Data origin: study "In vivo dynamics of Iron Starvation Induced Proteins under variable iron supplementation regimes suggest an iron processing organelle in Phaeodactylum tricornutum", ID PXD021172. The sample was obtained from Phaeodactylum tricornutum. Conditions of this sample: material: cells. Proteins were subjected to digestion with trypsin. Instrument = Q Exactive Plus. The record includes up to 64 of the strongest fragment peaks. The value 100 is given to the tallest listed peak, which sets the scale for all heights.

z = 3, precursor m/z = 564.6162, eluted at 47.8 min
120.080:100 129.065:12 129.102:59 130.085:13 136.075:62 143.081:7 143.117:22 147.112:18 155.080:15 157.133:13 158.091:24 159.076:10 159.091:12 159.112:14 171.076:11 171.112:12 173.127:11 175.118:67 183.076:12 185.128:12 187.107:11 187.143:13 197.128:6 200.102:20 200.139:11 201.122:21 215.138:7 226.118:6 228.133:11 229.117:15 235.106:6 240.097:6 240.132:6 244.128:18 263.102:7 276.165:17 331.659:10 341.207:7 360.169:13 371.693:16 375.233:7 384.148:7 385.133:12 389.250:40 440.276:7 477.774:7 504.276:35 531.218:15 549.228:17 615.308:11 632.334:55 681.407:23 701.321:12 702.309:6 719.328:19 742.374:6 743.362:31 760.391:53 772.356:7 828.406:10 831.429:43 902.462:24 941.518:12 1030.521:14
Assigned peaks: 175.118 y1 | 276.165 y2 | 389.250 y3 | 504.276 y4 | 632.334 y5 | 760.391 y6 | 831.429 y7 | 902.462 y8 | 1030.521 y10 | 549.228 b5 | 719.328 b7 | 158.091 y1-NH3 | 244.128 y4-NH3++ | 615.308 y5-NH3 | 742.374 y6-H2O | 743.362 y6-NH3 | 371.693 y6-H2O++ | 384.148 b4-H2O | 385.133 b4-NH3 | 531.218 b5-H2O | 701.321 b7-H2O | 702.309 b7-NH3 | 772.356 b8-H2O | 129.065 GA internal | 143.081 AA internal | 143.117 IG-CO internal | 159.076 SA internal | 171.112 IG internal | 187.143 LT-CO internal | 197.128 LT-H2O internal | 200.102 AQ internal | 201.122 DL-CO internal | 215.138 LT internal | 229.117 DL internal | 235.106 DF-CO internal | 263.102 DF internal | 120.080 Imm-F
Peptide call: QSADFIGAAAQQDLTR, very high, 98%
PTMs: none
Calculated monoisotopic mass: 1690.8275 Da
Error: -0.4 ppm
Bond coverage: 11 of 15
Protein match: Peptidase M41 domain-containing protein (PTTT1_LOCUS34997, A0A8J9X4H5)
Residues: 153-168
Organism: Phaeodactylum tricornutum
Residues the ladder does not order: Q1-F5